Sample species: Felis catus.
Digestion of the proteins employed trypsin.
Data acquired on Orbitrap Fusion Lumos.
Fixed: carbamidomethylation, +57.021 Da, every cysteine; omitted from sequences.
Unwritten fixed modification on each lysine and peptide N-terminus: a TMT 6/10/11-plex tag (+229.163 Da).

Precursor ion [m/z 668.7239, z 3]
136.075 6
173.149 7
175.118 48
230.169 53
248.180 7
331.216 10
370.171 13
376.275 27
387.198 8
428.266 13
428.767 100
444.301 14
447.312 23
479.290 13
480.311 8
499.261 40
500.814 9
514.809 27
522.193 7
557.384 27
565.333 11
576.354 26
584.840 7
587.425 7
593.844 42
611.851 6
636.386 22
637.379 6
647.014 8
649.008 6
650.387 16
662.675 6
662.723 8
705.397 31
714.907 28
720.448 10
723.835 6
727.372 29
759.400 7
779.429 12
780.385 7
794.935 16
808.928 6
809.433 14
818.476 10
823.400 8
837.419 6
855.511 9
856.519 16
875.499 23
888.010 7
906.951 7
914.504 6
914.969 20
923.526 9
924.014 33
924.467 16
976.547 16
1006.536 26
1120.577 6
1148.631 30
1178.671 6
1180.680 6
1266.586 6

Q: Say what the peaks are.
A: 428.767 = b4^2 | 230.169 = whole tag | 593.844 = b8^2 | 705.397 = y4 | 1148.631 = y9 | 714.907 = b10^2 | 514.809 = b6^2 | 376.275 = y1 | 576.354 = y3 | 447.312 = y2 | 875.499 = y6 | 976.547 = y7 | 856.519 = b4 | 650.387 = b9^2 | 479.290 = b5^2 | 779.429 = b11^2 | 565.333 = b7^2 | 818.476 = y5 | 662.723 = prec-H2O^3 | 584.840 = b8-H2O^2 | 587.425 = b1

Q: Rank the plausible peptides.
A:
1) KGPDTATGLEEAK, probability 0.99

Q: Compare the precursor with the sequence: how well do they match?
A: Calculation gives m/z 668.7242, hence an error of -0.4 ppm.

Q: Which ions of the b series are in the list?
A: b1, b4, b5, b6, b7, b8, b9, b10 and b11.

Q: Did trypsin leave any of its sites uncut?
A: 1, C-terminal to K1.

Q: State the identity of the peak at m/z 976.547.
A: Assignment for m/z 976.547: y7, i.e. the last 7 residues (TGLEEAK), charge 1+.